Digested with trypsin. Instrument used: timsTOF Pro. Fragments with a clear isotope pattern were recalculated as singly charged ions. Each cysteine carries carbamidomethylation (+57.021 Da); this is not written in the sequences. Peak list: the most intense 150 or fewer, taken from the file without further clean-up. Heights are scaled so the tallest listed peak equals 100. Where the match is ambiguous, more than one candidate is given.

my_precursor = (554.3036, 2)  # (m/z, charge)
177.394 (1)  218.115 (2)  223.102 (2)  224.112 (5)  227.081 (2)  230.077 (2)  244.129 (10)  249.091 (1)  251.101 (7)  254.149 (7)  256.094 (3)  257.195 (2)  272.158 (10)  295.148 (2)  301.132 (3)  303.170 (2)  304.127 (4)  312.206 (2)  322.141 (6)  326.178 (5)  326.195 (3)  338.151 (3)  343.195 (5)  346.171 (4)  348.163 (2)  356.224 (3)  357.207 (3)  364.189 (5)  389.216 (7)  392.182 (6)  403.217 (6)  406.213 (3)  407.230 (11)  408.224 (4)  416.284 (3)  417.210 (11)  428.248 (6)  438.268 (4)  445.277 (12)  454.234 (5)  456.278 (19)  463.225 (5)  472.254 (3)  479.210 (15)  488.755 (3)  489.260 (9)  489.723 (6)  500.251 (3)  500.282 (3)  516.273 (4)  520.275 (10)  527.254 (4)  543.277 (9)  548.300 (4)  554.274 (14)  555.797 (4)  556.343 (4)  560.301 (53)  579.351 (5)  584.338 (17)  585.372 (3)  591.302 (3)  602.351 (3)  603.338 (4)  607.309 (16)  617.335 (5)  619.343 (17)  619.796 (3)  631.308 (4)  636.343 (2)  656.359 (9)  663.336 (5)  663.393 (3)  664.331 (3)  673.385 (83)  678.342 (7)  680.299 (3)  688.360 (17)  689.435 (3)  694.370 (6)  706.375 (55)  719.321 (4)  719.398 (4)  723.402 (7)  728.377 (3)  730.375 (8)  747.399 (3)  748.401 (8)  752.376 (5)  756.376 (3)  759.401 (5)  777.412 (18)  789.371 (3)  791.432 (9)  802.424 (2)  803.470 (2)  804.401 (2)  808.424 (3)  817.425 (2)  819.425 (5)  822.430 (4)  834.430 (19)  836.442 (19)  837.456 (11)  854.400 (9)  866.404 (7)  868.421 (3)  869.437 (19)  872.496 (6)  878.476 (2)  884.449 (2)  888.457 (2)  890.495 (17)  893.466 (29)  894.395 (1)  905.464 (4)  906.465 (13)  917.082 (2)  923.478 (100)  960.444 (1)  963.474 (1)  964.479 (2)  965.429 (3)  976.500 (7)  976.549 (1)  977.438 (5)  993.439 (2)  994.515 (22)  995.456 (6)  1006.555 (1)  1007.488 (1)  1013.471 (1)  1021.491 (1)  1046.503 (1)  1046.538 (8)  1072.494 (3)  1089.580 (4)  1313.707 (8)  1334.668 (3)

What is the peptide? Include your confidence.
LASYLDKVQA - near certain, 99%

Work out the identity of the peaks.
218.115,y2
244.129,DK internal
251.101,SY internal
254.149,b3-H2O
272.158,b3
304.127,ASY-H2O internal
322.141,ASY internal
343.195,DKV internal
356.224,KVQ internal
392.182,YLD internal
417.210,b4-H2O
428.248,y4-NH3
445.277,y4
456.278,LDKV internal
479.210,SYLD internal
488.755,y9-H2O^2
520.275,YLDK internal
543.277,y5-NH3
548.300,b5
560.301,y5
656.359,y6-NH3
663.336,b6
673.385,y6
791.432,b7
819.425,y7-NH3
836.442,y7
872.496,b8-H2O
890.495,b8
905.464,y8-H2O
906.465,y8-NH3
923.478,y8
976.500,y9-H2O
994.515,y9

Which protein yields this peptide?
Keratin, type I cytoskeletal 9 (KRT9, P35527, Homo sapiens), residues 164 to 173.

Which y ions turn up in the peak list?
y2, y4, y5, y6, y7, y8 and y9.

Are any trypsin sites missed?
Cleavage was missed after K7, for a total of 1.